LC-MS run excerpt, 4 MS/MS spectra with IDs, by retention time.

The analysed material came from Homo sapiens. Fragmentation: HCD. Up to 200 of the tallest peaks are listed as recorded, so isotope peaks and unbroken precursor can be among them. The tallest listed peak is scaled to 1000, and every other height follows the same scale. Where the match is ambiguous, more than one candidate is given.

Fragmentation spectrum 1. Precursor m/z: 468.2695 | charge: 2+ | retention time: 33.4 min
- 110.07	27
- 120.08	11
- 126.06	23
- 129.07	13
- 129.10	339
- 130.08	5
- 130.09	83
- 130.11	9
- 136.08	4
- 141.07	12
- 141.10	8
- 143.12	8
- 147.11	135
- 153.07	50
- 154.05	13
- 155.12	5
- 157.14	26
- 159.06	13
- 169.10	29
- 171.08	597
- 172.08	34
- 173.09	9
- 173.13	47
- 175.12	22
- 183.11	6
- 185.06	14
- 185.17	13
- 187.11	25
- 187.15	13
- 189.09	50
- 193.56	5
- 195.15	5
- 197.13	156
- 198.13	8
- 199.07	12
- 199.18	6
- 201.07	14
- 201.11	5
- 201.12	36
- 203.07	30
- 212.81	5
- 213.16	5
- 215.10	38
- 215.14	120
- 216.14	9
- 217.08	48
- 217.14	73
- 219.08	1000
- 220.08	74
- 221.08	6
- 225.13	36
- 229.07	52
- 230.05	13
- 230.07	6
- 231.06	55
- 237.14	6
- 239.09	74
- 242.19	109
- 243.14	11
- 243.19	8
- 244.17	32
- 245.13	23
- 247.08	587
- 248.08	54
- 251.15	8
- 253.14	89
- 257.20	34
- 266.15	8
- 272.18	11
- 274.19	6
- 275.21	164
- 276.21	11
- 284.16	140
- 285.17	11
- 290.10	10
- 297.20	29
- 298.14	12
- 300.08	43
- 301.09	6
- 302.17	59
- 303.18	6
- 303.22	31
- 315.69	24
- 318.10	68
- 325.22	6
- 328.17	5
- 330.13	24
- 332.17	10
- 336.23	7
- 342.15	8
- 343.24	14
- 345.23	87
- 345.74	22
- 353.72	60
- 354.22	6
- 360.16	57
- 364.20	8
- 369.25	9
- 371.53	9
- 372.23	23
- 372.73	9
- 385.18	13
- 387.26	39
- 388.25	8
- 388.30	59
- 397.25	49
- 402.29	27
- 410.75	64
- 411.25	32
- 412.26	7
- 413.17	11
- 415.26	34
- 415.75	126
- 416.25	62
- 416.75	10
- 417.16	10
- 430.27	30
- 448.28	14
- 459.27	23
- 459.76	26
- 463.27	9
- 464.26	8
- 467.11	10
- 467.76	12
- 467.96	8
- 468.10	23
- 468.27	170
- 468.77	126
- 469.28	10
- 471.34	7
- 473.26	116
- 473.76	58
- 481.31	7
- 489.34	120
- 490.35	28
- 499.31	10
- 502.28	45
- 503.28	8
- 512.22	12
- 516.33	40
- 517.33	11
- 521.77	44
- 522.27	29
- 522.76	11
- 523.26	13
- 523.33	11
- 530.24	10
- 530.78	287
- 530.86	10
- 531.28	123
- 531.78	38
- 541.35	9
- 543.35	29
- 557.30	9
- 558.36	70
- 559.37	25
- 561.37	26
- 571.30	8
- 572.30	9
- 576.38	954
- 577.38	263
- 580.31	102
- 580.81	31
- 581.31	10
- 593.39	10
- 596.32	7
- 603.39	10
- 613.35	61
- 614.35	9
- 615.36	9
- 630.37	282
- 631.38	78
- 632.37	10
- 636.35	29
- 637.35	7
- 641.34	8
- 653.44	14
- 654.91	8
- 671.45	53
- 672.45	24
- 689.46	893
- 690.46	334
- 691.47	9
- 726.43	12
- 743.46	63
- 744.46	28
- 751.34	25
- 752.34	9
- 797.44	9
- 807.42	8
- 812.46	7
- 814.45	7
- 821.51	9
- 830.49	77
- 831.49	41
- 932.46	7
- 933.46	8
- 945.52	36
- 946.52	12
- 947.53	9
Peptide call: DMISTLKK
Chance of being right: 0.99
Molecular formula: C40H74N10O13S; Share of listed intensity explained: 67%; Backbone bonds with an ion: 7 of 7; Source protein: T-complex protein 1 subunit gamma (CCT3, P49368)
Marked peaks: y1 = 147.11, y2 = 275.21, y3 = 388.30, y4 = 489.34, y5 = 576.38, y6 = 689.46, y6++ = 345.23, y7++ = 410.75, b2 = 247.08, b3 = 360.16, y1-H2O = 129.10, y1-NH3 = 130.09, y2-H2O = 257.20, y4-H2O = 471.34, y5-H2O = 558.36, y6-H2O = 671.45, y6-H2O++ = 336.23, b2-H2O = 229.07, b3-H2O = 342.15, b5-H2O = 530.24, a2 = 219.08, a3 = 332.17, parent-H2O++ = 459.27, parent-NH3++ = 459.76, parent++ = 468.27, ST-H2O internal = 171.08, IS-CO internal = 173.13, IS-H2O internal = 183.11, TL-CO internal = 187.15, ST internal = 189.09, TL-H2O internal = 197.13, IS internal = 201.12, TL internal = 215.14, MI-CO internal = 217.14, LK internal = 242.19, MI internal = 245.13, IST-H2O internal = 284.16, IST internal = 302.17, TLK-H2O internal = 325.22, TLK internal = 343.24, ISTL internal = 415.26, STLK internal = 430.27, y1-H2O isotope = 130.11, ST-H2O internal isotope = 172.08, TL-H2O internal isotope = 198.13, TL internal isotope = 216.14, a2 isotope = 220.08, b2-H2O isotope = 230.07, LK internal isotope = 243.19, b2 isotope = 248.08, y2 isotope = 276.21, IST-H2O internal isotope = 285.17, y6++ isotope = 345.74, y7++ isotope = 411.25, parent++ isotope = 468.77, parent++ 2nd isotope = 469.28, y4 isotope = 490.35, y5-H2O isotope = 559.37, y5 isotope = 577.38, y6-H2O isotope = 672.45, y6 isotope = 690.46, y6 2nd isotope = 691.47

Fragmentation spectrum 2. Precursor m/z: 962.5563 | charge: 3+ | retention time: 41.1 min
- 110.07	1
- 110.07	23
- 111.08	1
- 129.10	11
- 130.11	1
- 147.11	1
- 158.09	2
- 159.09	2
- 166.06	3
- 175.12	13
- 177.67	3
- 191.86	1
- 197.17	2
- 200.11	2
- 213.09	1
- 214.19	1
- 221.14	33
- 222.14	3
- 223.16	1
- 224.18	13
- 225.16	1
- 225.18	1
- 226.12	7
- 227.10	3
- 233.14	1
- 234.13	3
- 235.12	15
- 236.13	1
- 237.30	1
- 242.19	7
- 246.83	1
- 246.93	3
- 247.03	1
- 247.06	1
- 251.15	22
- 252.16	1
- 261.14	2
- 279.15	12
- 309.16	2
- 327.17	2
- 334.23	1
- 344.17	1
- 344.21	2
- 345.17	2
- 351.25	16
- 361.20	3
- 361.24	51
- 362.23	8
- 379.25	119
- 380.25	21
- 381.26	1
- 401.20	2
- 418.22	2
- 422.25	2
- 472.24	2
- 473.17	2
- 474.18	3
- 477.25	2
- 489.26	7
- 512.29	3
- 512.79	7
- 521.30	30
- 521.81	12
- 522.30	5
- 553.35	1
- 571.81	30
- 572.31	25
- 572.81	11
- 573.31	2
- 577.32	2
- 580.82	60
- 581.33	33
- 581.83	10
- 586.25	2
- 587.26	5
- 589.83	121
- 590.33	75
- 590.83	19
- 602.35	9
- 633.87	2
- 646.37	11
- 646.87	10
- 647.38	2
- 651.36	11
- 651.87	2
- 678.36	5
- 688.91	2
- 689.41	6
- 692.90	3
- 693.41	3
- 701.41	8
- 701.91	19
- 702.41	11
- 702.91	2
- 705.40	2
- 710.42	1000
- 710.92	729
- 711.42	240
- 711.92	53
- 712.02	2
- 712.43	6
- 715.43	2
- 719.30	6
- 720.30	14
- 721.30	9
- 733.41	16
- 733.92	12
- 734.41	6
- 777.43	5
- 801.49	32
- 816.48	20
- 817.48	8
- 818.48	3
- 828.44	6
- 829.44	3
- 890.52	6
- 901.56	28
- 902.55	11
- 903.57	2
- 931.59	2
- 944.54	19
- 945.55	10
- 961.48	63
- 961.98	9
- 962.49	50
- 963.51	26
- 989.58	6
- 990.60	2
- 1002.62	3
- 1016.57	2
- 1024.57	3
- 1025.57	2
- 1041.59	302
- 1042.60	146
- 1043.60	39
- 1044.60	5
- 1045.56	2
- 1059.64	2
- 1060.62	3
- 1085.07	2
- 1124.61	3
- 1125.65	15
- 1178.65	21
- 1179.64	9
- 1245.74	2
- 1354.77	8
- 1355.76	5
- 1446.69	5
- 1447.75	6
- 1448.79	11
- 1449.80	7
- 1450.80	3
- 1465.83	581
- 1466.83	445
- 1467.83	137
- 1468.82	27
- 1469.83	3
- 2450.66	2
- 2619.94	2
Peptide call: (ac)-AELLREAESLIAKKIHPQTIIAGWR
Chance of being right: 0.90
Molecular formula: C131H217N37O36; Share of listed intensity explained: 63%; Backbone bonds with an ion: 11 of 24; Source protein: T-complex protein 1 subunit beta (CCT2, P78371)
Marked peaks: y1 = 175.12, y3 = 418.22, y4 = 489.26, y5 = 602.35, y6 = 715.43, y7 = 816.48, y8 = 944.54, y9 = 1041.59, y9++ = 521.30, y10 = 1178.65, y10++ = 589.83, y11++ = 646.37, y12++ = 710.42, y1-NH3 = 158.09, y3-NH3 = 401.20, y4-NH3 = 472.24, y9-NH3 = 1024.57, y9-H2O++ = 512.29, y9-NH3++ = 512.79, y10-H2O++ = 580.82, y12-H2O++ = 701.41, y12-NH3++ = 701.91, KI-CO internal = 214.19, IH-CO internal = 223.16, PQ internal = 226.12, HP internal = 235.12, KI internal = 242.19, IH internal = 251.15, KIH internal = 379.25, Imm-H = 110.07, Imm-W = 159.09, Imm-H isotope = 111.08, IH internal isotope = 252.16, KIH internal isotope = 380.25, KIH internal 2nd isotope = 381.26, y9++ isotope = 521.81, y9++ 2nd isotope = 522.30, y10-H2O++ isotope = 581.33, y10-H2O++ 2nd isotope = 581.83, y10++ isotope = 590.33, y10++ 2nd isotope = 590.83, y11++ isotope = 646.87, y11++ 2nd isotope = 647.38, y12++ isotope = 710.92, y12++ 2nd isotope = 711.42, y12++ 3rd isotope = 711.92, y7 isotope = 817.48, y7 2nd isotope = 818.48, y8 isotope = 945.55, y9-NH3 isotope = 1025.57, y9 isotope = 1042.60, y9 2nd isotope = 1043.60, y9 3rd isotope = 1044.60

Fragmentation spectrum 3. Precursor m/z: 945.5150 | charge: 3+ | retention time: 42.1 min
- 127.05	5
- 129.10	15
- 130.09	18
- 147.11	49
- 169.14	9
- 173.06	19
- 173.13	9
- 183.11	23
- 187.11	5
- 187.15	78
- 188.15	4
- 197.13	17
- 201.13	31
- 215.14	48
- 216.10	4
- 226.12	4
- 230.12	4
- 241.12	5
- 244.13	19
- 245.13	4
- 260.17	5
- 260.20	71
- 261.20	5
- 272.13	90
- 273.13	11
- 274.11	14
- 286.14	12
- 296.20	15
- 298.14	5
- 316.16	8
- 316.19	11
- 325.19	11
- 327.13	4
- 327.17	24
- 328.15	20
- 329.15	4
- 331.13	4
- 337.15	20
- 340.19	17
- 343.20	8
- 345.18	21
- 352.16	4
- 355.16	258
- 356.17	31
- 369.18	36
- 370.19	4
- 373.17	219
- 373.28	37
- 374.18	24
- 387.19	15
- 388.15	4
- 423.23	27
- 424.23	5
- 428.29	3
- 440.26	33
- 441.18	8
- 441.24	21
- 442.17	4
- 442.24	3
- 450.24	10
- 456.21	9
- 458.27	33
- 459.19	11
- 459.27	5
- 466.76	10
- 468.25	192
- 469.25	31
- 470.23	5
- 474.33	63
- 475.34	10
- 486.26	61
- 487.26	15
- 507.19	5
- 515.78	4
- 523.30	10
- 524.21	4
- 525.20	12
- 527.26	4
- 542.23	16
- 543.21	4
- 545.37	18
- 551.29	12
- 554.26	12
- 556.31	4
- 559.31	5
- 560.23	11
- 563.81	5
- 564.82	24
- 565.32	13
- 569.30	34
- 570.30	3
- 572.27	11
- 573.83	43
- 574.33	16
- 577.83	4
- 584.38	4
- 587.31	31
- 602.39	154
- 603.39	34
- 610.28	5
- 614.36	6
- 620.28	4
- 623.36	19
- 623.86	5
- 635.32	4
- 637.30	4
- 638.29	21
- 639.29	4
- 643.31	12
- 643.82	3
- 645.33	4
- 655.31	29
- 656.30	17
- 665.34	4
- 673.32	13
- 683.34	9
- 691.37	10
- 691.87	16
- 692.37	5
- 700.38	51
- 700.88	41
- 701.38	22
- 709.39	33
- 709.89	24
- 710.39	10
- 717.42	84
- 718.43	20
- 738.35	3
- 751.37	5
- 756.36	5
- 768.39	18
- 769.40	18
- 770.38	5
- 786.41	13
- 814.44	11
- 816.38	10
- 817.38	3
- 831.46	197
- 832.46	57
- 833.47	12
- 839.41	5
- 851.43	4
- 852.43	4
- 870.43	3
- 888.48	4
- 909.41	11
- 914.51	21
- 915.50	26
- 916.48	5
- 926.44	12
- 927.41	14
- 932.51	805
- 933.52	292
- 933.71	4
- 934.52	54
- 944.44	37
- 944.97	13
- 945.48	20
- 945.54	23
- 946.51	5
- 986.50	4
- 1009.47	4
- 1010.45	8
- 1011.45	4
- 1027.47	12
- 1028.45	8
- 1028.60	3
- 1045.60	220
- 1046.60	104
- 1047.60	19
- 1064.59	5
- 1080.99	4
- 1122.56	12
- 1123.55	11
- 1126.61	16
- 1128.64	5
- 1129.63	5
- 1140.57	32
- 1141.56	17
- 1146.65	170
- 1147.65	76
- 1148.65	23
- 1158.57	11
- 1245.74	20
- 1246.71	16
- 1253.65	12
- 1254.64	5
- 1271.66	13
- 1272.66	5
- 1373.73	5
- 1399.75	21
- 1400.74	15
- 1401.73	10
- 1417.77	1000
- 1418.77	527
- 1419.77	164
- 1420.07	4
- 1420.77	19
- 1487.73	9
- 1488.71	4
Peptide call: KGMDKILLSSGRDASLMVTNDGATILK
Chance of being right: 0.90
Molecular formula: C120H212N34O40S2; Share of listed intensity explained: 44%; Backbone bonds with an ion: 9 of 26; Source protein: T-complex protein 1 subunit beta (CCT2, P78371)
Marked peaks: y1 = 147.11, y2 = 260.20, y3 = 373.28, y3++ = 187.15, y4 = 474.33, y5 = 545.37, y6 = 602.39, y7 = 717.42, y8 = 831.46, y9 = 932.51, y9++ = 466.76, y1-H2O = 129.10, y1-NH3 = 130.09, y6-H2O = 584.38, y8-NH3 = 814.44, parent++ = 1417.77, GAT internal = 230.12, DAS internal = 274.11, TND internal = 331.13, GATI internal = 343.20, LSSG internal = 345.18, DASL internal = 387.19, TNDG internal = 388.15, y2 isotope = 261.20, y4 isotope = 475.34, y6 isotope = 603.39, y7 isotope = 718.43, y8 isotope = 832.46, y8 2nd isotope = 833.47, y9 isotope = 933.52, y9 2nd isotope = 934.52

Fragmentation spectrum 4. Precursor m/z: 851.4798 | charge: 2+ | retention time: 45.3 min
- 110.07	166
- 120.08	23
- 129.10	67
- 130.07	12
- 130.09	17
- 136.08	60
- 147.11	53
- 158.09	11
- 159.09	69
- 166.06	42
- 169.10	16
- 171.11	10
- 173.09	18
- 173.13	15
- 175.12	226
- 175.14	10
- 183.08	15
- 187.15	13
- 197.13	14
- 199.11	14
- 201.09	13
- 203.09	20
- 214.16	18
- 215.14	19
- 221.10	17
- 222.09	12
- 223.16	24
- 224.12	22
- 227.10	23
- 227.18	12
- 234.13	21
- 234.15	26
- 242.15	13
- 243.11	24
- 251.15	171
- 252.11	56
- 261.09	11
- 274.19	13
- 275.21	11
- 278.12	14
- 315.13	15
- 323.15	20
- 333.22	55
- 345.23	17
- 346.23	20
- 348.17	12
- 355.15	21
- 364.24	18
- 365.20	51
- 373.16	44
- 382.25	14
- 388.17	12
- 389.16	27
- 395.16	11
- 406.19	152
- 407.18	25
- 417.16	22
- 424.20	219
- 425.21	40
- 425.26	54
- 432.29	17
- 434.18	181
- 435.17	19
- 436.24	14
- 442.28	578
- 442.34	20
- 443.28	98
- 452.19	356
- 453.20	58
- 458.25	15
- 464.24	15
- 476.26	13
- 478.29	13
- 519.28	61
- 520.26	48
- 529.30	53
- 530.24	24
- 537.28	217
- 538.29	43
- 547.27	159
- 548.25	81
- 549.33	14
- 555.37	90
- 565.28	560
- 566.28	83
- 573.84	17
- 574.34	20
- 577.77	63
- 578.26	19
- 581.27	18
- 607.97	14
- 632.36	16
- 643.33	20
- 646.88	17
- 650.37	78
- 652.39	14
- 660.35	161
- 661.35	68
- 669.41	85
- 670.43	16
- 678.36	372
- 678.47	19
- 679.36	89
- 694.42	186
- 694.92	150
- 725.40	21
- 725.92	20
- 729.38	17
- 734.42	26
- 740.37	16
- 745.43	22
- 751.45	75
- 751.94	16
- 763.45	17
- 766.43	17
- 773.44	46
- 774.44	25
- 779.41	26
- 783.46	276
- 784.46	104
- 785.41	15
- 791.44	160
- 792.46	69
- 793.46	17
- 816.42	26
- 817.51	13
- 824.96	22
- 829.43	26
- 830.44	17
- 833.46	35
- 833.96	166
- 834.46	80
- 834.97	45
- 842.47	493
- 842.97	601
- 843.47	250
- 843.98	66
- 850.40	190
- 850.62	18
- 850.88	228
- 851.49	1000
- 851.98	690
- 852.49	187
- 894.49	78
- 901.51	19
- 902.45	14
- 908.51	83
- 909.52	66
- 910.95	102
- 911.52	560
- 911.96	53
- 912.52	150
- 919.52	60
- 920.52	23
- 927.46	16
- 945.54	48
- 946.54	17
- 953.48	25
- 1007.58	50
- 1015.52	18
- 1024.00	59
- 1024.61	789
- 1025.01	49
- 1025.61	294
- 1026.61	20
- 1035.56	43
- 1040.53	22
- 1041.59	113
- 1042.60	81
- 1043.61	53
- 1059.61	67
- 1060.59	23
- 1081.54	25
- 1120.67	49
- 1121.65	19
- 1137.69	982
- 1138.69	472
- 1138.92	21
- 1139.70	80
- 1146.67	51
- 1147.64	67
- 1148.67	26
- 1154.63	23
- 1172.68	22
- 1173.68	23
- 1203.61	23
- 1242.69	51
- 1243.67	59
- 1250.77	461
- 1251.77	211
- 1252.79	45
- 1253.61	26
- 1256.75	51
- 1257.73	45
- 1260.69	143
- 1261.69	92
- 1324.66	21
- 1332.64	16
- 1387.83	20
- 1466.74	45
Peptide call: EANHLLLQNNLPAVR
Chance of being right: 0.99
Molecular formula: C74H124N24O22; Share of listed intensity explained: 64%; Backbone bonds with an ion: 13 of 14; Source protein: T-complex protein 1 subunit epsilon (CCT5, P48643)
Marked peaks: y1 = 175.12, y2 = 274.19, y3 = 345.23, y4 = 442.28, y5 = 555.37, y6 = 669.41, y7 = 783.46, y8 = 911.52, y9 = 1024.61, y10 = 1137.69, y11 = 1250.77, y12 = 1387.83, y12++ = 694.42, y13++ = 751.45, b2 = 201.09, b3 = 315.13, b4 = 452.19, b5 = 565.28, b6 = 678.36, b7 = 791.44, b11 = 1260.69, y1-NH3 = 158.09, y4-NH3 = 425.26, y6-NH3 = 652.39, y7-NH3 = 766.43, y8-NH3 = 894.49, y9-NH3 = 1007.58, y10-NH3 = 1120.67, b2-H2O = 183.08, b4-H2O = 434.18, b4-NH3 = 435.17, b5-H2O = 547.27, b5-NH3 = 548.25, b6-H2O = 660.35, b7-H2O = 773.44, a2 = 173.09, a4 = 424.20, a5 = 537.28, a6 = 650.37, a7 = 763.45, parent-H2O++ = 842.47, parent-NH3++ = 842.97, PA internal = 169.10, AV internal = 171.11, LQ-CO internal = 214.16, HL-CO internal = 223.16, NH-CO internal = 224.12, LQ internal = 242.15, QN internal = 243.11, HL internal = 251.15, NH internal = 252.11, ANH internal = 323.15, HLL internal = 364.24, NHL internal = 365.20, ANHL internal = 436.24, Imm-H = 110.07, a4 isotope = 425.21, y4 isotope = 443.28, a5 isotope = 538.29, b5 isotope = 566.28, b6-H2O isotope = 661.35, b6 isotope = 679.36, y12++ isotope = 694.92, y7 isotope = 784.46, parent-NH3++ isotope = 843.47, parent-NH3++ 2nd isotope = 843.98, y8 isotope = 912.52, y9 isotope = 1025.61, y9 2nd isotope = 1026.61, y10 isotope = 1138.69, y10 2nd isotope = 1139.70, y11 isotope = 1251.77, b11 isotope = 1261.69